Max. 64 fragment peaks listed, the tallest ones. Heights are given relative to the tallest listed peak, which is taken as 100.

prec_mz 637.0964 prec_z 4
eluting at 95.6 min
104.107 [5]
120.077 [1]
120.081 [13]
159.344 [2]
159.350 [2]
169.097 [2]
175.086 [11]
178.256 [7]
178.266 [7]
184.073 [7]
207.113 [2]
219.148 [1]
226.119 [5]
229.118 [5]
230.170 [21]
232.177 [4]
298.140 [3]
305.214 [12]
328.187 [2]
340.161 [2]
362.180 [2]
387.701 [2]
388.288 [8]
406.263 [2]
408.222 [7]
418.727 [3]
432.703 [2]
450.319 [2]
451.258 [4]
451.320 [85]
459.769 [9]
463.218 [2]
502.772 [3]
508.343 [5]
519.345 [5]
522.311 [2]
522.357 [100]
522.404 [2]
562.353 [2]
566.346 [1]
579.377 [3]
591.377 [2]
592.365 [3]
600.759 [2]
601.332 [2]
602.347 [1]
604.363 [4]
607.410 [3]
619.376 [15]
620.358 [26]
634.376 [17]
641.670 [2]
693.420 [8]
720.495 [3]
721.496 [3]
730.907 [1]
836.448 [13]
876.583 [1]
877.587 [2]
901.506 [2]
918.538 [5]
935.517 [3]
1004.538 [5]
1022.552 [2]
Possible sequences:
* (tmtpro)-TIDW(ox)VSFVEVMPQNQK(tmtpro) (0.90)
Mods: a TMTpro tag on the N-terminus, oxidation on W4 and a TMTpro tag on K16; Formula: C103[13C]14H183N23[15N]4O33S; Mass error: +0.8 ppm; Cleavages seen: 10 of 15; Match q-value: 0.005; Source protein: ATP synthase peripheral stalk subunit d, mitochondrial (Atp5pd, Q9DCX2); Position in protein: 10-25; Organism: Mus musculus; Neutral mass: 2544.356 Da; Residues whose order the peaks leave open: F7-M11, P12-Q13
Marked peaks:
- imm. F, 120.081
- whole tag, 305.214
- internal VEV, 328.187
- internal PQN, 340.161
- b1, 406.263
- y5-NH3^2+, 451.258
- y1, 451.320
- y5^2+, 459.769
- internal SFVE, 463.218
- b2, 519.345
- y2-NH3, 562.353
- y2, 579.377
- b3, 634.376
- y3, 693.420
- b4, 836.448
- y5-NH3, 901.506
- y5, 918.538
- b5, 935.517
- b6-H2O, 1004.538
- b6, 1022.552

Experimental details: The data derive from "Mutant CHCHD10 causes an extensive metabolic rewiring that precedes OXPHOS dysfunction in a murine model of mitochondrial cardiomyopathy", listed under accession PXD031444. Taxonomy: Mus musculus. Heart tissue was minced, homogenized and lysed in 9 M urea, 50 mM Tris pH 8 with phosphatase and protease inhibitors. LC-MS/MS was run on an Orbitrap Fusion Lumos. Sample conditions: material: heart. The digesting enzyme was trypsin. The instrument was Orbitrap Fusion Lumos, and the fragmentation method was HCD.